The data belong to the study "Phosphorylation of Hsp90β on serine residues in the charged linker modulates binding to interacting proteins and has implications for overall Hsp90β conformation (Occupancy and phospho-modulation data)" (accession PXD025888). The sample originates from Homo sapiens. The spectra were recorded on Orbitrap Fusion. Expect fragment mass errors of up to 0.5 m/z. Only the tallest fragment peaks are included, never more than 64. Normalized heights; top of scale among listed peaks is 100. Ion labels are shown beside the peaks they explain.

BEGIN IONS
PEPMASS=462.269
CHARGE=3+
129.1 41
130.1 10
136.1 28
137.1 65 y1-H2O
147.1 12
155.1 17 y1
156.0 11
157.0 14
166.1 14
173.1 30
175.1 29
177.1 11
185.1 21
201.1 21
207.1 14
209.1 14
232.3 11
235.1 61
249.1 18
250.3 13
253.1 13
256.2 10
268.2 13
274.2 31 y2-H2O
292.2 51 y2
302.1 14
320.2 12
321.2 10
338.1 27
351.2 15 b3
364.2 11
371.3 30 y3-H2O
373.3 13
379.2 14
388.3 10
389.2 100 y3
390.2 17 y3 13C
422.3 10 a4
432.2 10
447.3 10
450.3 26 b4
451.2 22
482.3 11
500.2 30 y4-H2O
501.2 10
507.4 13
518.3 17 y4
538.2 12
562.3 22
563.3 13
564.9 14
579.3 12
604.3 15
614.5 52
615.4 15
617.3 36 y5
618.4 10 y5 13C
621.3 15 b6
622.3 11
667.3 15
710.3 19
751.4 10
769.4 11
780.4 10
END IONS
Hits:
* K(+8)LTVNGFVEPHK(+8) 99%
Formula: C51[13C]12H101N13[15N]4O17
Calculated monoisotopic mass: 1383.7845 Da
Intensity explained: 36%
Cleavages seen: 8 of 11
From protein: Importin-11 (IPO11, Q9UI26)
Position in protein: 220-231